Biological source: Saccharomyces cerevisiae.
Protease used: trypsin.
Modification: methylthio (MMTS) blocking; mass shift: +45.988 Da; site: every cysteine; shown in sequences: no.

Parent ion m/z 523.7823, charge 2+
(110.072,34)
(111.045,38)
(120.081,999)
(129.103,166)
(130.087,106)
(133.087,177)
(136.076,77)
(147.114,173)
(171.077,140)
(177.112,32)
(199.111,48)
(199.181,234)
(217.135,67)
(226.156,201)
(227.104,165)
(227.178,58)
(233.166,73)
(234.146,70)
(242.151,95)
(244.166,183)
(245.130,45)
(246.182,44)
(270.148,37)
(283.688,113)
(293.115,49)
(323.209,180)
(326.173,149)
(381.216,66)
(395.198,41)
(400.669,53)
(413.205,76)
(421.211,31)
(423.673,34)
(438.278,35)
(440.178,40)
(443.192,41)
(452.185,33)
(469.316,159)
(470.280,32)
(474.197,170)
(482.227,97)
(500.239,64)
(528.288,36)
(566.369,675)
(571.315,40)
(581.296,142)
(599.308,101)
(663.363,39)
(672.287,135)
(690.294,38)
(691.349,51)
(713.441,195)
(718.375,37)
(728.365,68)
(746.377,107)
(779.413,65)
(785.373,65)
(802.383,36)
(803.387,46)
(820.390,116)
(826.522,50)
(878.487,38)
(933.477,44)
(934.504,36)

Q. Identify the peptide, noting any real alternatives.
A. LLEYFFSK (confident, 99%)

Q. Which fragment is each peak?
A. [(120.081, "immonium F"), (129.103, "y1-H2O"), (130.087, "y1-NH3"), (136.076, "immonium Y"), (147.114, "y1"), (199.181, "a2"), (227.178, "b2"), (234.146, "y2"), (381.216, "y3"), (528.288, "y4"), (691.349, "y5"), (802.383, "y6-H2O"), (820.390, "y6"), (933.477, "y7")]

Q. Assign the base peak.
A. The signal at m/z 120.081 corresponds to immonium F, namely the immonium ion of phenylalanine.